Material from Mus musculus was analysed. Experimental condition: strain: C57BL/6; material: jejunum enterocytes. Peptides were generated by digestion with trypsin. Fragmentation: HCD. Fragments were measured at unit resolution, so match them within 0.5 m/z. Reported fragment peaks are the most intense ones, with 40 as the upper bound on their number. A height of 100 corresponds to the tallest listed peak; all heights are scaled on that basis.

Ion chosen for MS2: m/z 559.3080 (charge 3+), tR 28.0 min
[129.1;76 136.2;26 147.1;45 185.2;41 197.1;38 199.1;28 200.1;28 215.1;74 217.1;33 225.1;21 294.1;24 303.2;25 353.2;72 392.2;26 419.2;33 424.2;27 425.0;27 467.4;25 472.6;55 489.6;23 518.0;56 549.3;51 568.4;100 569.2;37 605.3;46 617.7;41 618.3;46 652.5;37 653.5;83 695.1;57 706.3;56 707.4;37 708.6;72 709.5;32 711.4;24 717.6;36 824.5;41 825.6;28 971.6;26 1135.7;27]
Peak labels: 147.1 (y1 +K) | 303.2 (y2 +R) | 549.3 (y4 +FV) | 489.6 (y8²⁺) | 518.0 (y9²⁺ +G) | 1135.7 (y10 +T) | 568.4 (y10²⁺) | 618.3 (y11²⁺ +V) | 653.5 (y12²⁺ +A) | 717.6 (y13²⁺ +Q) | 129.1 (y1-H2O) | 225.1 (b2-H2O) | 424.2 (b4-H2O) | 215.1 (a2)
Shortlist:
1. EIQAVTGNSQVFVRK: 0.99
Elemental formula: C73H122N22O23
Theoretical neutral mass: 1674.9053 Da
Share of listed intensity explained: 41%
Backbone bonds with an ion: 9 of 14
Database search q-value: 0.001
From protein: Retinol dehydrogenase 11 (Rdh11, Q9QYF1)
Position in protein: 81-95
Species: Mus musculus
Precursor neutral mass: 1674.902 Da
Stretches of unproven order: E1-I2, N8-V11, F12-V13